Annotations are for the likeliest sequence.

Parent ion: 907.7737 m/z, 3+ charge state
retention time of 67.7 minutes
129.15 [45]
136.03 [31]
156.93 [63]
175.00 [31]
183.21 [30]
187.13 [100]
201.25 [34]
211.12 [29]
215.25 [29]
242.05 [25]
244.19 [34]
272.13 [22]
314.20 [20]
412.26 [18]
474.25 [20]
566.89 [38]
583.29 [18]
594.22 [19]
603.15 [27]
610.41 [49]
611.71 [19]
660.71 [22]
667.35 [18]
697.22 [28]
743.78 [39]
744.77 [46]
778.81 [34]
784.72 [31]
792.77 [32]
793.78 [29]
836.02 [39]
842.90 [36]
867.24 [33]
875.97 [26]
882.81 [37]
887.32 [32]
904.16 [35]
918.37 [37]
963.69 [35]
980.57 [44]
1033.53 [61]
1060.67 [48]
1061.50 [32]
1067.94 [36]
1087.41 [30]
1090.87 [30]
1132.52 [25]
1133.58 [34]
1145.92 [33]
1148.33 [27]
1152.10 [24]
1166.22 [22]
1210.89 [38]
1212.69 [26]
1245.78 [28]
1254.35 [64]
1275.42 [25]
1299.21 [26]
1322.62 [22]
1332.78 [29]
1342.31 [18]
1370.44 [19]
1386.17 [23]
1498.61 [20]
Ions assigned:
175.00,y1
187.13,a2
215.25,b2
566.89,y10²⁺
603.15,y5
743.78,y14²⁺
918.37,y8
1033.53,y9
1132.52,y10
1210.89,y22²⁺
1245.78,b23²⁺ or y11
1254.35,y23²⁺
1332.78,b12 or y12
What it could be:
1) TLSFDTSKLNQPGSIVDEGEHSFGR [strong, 90%]
Modifications: none
Elemental formula: C117H181N33O42
Theoretical neutral mass: 2720.3042 Da
Error: -1.8 ppm
Bonds covered: 8 of 24
Organism: Mus musculus
Precursor neutral mass: 2720.299 Da
Residues whose order the peaks leave open: T1-L2, F4-Q11, P12-I15, E18-E20, H21-G24

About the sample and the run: Sample: Mus musculus. For digestion, trypsin was used. Instrument and fragmentation method: Orbitrap Fusion, HCD. Fragments were measured at unit resolution, so match them within 0.5 m/z.